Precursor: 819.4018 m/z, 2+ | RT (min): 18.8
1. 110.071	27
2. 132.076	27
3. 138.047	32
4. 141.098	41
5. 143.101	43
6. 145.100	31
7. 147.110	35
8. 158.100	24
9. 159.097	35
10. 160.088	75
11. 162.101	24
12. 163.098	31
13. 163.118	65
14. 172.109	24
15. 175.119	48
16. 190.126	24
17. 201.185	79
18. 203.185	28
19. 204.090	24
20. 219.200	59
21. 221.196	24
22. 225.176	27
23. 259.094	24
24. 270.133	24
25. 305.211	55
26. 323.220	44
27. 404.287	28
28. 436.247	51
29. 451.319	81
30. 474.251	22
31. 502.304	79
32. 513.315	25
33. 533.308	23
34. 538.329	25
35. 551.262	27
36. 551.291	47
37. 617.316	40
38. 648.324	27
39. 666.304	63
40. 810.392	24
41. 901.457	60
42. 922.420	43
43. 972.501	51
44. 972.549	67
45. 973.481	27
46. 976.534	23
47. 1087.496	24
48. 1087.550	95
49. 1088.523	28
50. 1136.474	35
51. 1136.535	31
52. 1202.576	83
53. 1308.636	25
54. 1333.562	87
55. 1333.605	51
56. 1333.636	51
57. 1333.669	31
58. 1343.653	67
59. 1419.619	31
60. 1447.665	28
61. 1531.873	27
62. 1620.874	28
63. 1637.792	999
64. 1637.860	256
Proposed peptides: {"[iTRAQ8plex]-MDDAGGAVDEVVR": "99%"}
PTMs: an iTRAQ 8-plex tag on the N-terminus
Precursor mass error: -8.7 ppm
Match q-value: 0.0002
Observed mass: 1636.789 Da
Order not fixed by the main ion series: G5-A7, E10-V12
Labelled peaks:
y1 175.119
intact tag 305.211
b1 436.247
y4 502.304
b2 551.291
y5 617.316
b3 666.304
precursor-H2O++ 810.392
y9 901.457
b7 922.420
y10 972.501
y11 1087.550
b9 1136.535
y12 1202.576

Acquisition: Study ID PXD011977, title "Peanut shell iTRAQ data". Sample species: Arachis hypogaea. Experimental condition: run type: fraction series; material: shell; extract: high-pH reversed-phase peptide fraction; itraq channels: mixed treatment conditions. Enzymatic digestion was performed using trypsin. Acquired on TripleTOF 5600.